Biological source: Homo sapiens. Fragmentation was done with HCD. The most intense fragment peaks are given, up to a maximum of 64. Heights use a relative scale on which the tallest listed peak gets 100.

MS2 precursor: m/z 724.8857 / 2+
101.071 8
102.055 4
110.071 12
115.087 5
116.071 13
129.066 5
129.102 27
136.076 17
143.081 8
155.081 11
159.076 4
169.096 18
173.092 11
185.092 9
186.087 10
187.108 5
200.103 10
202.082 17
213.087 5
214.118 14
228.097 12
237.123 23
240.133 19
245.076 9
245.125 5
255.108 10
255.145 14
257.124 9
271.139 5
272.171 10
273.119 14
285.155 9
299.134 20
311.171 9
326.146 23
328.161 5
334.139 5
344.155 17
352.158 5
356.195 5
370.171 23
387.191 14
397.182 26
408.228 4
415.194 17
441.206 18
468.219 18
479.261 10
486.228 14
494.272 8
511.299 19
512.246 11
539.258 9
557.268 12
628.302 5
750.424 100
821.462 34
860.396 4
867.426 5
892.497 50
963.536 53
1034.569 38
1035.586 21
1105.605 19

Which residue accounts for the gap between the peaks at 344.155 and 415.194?
Measured gap 71.039 versus residue mass 71.037: a match to alanine (A).

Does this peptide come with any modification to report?
None.

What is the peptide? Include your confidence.
SGGAAAAAAAPAAPAAPR
Chance of being right: 99%

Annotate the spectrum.
101.071 -> internal GA-28, 115.087 -> internal AA-28, 129.066 -> internal GA, 143.081 -> internal AA, 169.096 -> internal AP, 186.087 -> internal GGA, 200.103 -> internal GAA, 202.082 -> b3, 214.118 -> internal AAA, 240.133 -> internal AAP, 245.125 -> a4, 255.108 -> b4-18, 255.145 -> y2-17, 257.124 -> internal GGAA, 271.139 -> internal GAAA, 272.171 -> y2, 273.119 -> b4, 285.155 -> internal AAAA, 311.171 -> internal AAAP, 326.146 -> b5-18, 344.155 -> b5, 397.182 -> b6-18, 415.194 -> b6, 468.219 -> b7-18, 479.261 -> internal PAAPAA, 486.228 -> b7, 494.272 -> y5-17, 511.299 -> y5, 539.258 -> b8-18, 557.268 -> b8, 628.302 -> b9, 750.424 -> y8, 821.462 -> y9, 867.426 -> b12, 892.497 -> y10, 963.536 -> y11, 1034.569 -> y12, 1105.605 -> y13

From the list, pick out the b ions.
b3, b4, b5, b6, b7, b8, b9 and b12.

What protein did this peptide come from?
E3 ubiquitin-protein ligase ZNRF2 (ZNRF2, Q8NHG8), residues 62 to 79.